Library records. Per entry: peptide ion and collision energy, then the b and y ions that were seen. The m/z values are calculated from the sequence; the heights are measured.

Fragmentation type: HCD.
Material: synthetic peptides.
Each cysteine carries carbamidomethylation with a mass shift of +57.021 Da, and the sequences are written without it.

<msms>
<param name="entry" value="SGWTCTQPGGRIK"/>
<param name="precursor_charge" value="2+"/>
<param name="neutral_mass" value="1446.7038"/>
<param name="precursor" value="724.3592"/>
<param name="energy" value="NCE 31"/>
<mass_to_charge>147.1128 260.1969 331.1401 416.2980 432.1878 473.3195 508.7689 530.3409 559.2928 592.2184 627.3937 651.3064 652.3324 680.8431 755.4523 821.3246 856.4999 1016.5306 1117.5782 1188.5215 1301.6056</mass_to_charge>
<intensity>5.4 1.9 14.3 1.3 13.0 2.8 5.4 5.8 17.0 4.0 100.0 3.0 11.1 5.5 19.1 3.7 25.0 27.2 23.9 2.5 1.6</intensity>
<annotation>"y1" "y2" "b3" "y3" "b4" "y4" "y9(2+)" "y5" "y10(2+)" "b5" "y6" "b12(2+)" "y11(2+)" "y12(2+)" "y7" "b7" "y8" "y9" "y10" "b11" "b12"</annotation>
</msms>

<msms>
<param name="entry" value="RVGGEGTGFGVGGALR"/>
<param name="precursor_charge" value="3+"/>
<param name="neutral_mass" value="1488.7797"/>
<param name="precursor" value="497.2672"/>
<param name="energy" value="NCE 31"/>
<mass_to_charge>175.1190 286.6794 288.2030 329.1694 357.6801 359.2401 370.2197 388.7243 416.2616 431.2143 459.7250 473.2831 499.2623 556.2838 572.3515 629.3729 657.3315 658.3413 714.3529 776.4413 861.4213 918.4428</mass_to_charge>
<intensity>7.1 2.2 1.1 0.7 1.1 1.8 0.9 0.7 14.8 2.2 2.0 100.0 5.0 6.6 13.4 52.7 7.1 1.9 48.6 5.9 10.2 39.0</intensity>
<annotation>"y1" "y6(2+)" "y2" "b7(2+)" "b8(2+)" "y3" "b4" "y8(2+)" "y4" "b9(2+)" "b10(2+)" "y5" "b5" "b6" "y6" "y7" "b7" "b15(2+)" "b8" "y8" "b9" "b10"</annotation>
</msms>

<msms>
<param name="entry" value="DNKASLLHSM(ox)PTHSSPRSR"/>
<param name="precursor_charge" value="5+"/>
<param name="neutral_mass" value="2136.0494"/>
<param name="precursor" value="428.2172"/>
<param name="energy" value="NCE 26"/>
<mass_to_charge>175.1190 230.0771 258.1561 276.1475 301.6721 342.1809 345.1881 413.7176 420.2034 429.2092 440.2378 464.2414 465.8897 503.5844 512.7678 516.2413 541.2791 557.2715 570.2898 586.2855 593.9688 629.3253 629.8015 742.4094</mass_to_charge>
<intensity>2.3 7.0 2.9 6.4 4.0 5.4 23.7 60.1 21.4 4.2 5.6 6.0 100.0 13.0 52.0 8.7 13.5 7.6 27.1 4.2 17.1 18.3 14.8 4.7</intensity>
<annotation>"y1" "b2" "y4(2+)" "y7(3+)" "y5(2+)" "y9(3+)" "y6(2+)" "y7(2+)" "y11(3+)" "b4" "b8(2+)" "y8(2+)" "y12(3+)" "y13(3+)" "y9(2+)" "b5" "y14(3+)" "b10(2+)" "y15(3+)" "y10(2+)" "y16(3+)" "b6" "y11(2+)" "b7"</annotation>
</msms>

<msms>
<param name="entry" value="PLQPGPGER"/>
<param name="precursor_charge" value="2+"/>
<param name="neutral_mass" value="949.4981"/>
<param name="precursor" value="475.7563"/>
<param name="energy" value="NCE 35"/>
<mass_to_charge>175.1190 211.1441 229.6215 258.1323 304.1616 306.6586 339.2027 361.1830 370.6879 427.2299 436.2554 458.2358 493.2769 515.2573 612.3100 740.3686 853.4526</mass_to_charge>
<intensity>6.0 24.0 2.2 3.3 1.2 4.0 21.4 1.9 0.5 0.3 0.6 3.7 0.3 9.8 100.0 17.1 8.2</intensity>
<annotation>"y1" "b2" "y4(2+)" "y5(2+)" "y2" "y6(2+)" "b3" "y3" "y7(2+)" "y8(2+)" "b4" "y4" "b5" "y5" "y6" "y7" "y8"</annotation>
</msms>

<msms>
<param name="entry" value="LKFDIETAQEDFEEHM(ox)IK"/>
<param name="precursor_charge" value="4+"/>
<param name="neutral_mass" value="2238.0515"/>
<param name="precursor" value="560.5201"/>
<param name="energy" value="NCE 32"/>
<mass_to_charge>147.1128 242.1863 252.6445 260.1969 272.6492 309.1865 373.7078 389.2547 401.6918 407.2323 424.2316 441.1958 459.7502 464.8748 475.2260 504.2816 532.7395 544.2912 597.2608 617.3657 660.6279 661.2901 673.3338 696.8087 698.3226 746.4083 747.3325 802.3763 811.8538 847.4560 918.4931 925.9093 949.4448 1064.4717 1193.5143 1321.5729</mass_to_charge>
<intensity>60.3 47.1 17.2 29.7 6.0 4.1 13.0 8.9 10.1 40.4 9.5 11.3 4.7 7.3 48.5 100.0 49.9 54.9 99.8 58.7 4.1 77.2 60.7 70.6 10.0 38.4 72.2 41.6 8.5 28.9 10.6 3.4 29.9 31.8 27.9 5.2</intensity>
<annotation>"y1" "b2" "b4(2+)" "y2" "y4(2+)" "b5(2+)" "b6(2+)" "b3" "y6(2+)" "y3" "b7(2+)" "y10(3+)" "b8(2+)" "y11(3+)" "y7(2+)" "b4" "y8(2+)" "y4" "y9(2+)" "b5" "b16(3+)" "y10(2+)" "y5" "y11(2+)" "b17(3+)" "b6" "y12(2+)" "y6" "y13(2+)" "b7" "b8" "y15(2+)" "y7" "y8" "y9" "y10"</annotation>
</msms>

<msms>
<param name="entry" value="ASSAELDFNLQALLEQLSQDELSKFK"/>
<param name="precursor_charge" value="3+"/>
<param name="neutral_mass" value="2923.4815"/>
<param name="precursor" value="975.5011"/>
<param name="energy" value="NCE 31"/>
<mass_to_charge>147.1128 159.0764 246.1084 294.1812 317.1456 422.2762 446.1881 509.3082 559.2722 622.3923 674.2991 751.4349 782.9145 839.4565 866.4618 874.9751 994.5204 995.5464 1048.4945 1052.5679 1081.5524 1126.1021 1183.6156 1194.6365 1240.1576 1304.6788 1322.6951 1340.1974 1451.7377 1564.8217 1677.9058 1748.9429</mass_to_charge>
<intensity>32.4 60.1 26.5 31.8 23.2 22.6 48.5 38.8 25.9 17.2 12.0 30.2 9.2 16.8 22.0 21.6 22.4 43.8 15.5 45.0 100.0 41.5 92.9 46.9 67.1 33.0 58.9 16.1 57.6 57.6 21.5 25.6</intensity>
<annotation>"y1" "b2" "b3" "y2" "b4" "y3" "b5" "y4" "b6" "y5" "b7" "y6" "y13(2+)" "y14(2+)" "y7" "y15(2+)" "y8" "y17(2+)" "b10" "y18(2+)" "y9" "y19(2+)" "y20(2+)" "y10" "y21(2+)" "y22(2+)" "y11" "y23(2+)" "y12" "y13" "y14" "y15"</annotation>
</msms>

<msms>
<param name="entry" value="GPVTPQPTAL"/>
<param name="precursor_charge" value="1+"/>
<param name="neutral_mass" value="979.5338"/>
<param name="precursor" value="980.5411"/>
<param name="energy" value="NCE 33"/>
<mass_to_charge>132.1019 155.0815 203.1390 254.1499 304.1867 355.1976 401.2395 452.2504 529.2980 580.3090 626.3508 677.3617 727.3985 778.4094 849.4465 923.5197</mass_to_charge>
<intensity>0.5 8.9 3.0 9.2 5.0 25.3 100.0 2.6 3.6 10.6 31.5 0.8 7.0 1.1 2.1 0.4</intensity>
<annotation>"y1" "b2" "y2" "b3" "y3" "b4" "y4" "b5" "y5" "b6" "y6" "b7" "y7" "b8" "b9" "y9"</annotation>
</msms>

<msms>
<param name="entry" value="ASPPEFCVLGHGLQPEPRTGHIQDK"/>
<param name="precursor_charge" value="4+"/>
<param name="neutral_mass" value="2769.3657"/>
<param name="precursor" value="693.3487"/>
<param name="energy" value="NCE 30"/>
<mass_to_charge>147.1128 159.0764 262.1397 390.1983 503.2824 526.2858 571.6324 590.6396 590.8071 628.3342 639.3335 640.3413 658.3281 661.3571 703.3628 714.7006 759.9048 763.7234 788.4155 795.8903 798.4105 806.7376 839.0886 856.9450 871.4395 875.4273 885.4557 900.4501 941.9977 991.5320 1051.5643 1277.6597</mass_to_charge>
<intensity>14.0 17.1 16.5 8.8 4.8 100.0 18.1 10.1 3.4 6.8 37.5 5.2 3.8 6.2 8.4 5.8 7.8 21.9 49.6 9.0 3.8 8.7 98.4 14.0 50.0 4.7 25.0 9.1 11.4 4.0 5.7 9.4</intensity>
<annotation>"y1" "b2" "y2" "y3" "y4" "y9(2+)" "y15(3+)" "y16(3+)" "y10(2+)" "y17(3+)" "y11(2+)" "y5" "b18(3+)" "y18(3+)" "y12(2+)" "y19(3+)" "y13(2+)" "y20(3+)" "y14(2+)" "b15(2+)" "y7" "y21(3+)" "y22(3+)" "y15(2+)" "y23(3+)" "b24(3+)" "y16(2+)" "y24(3+)" "y17(2+)" "y18(2+)" "y9" "y11"</annotation>
</msms>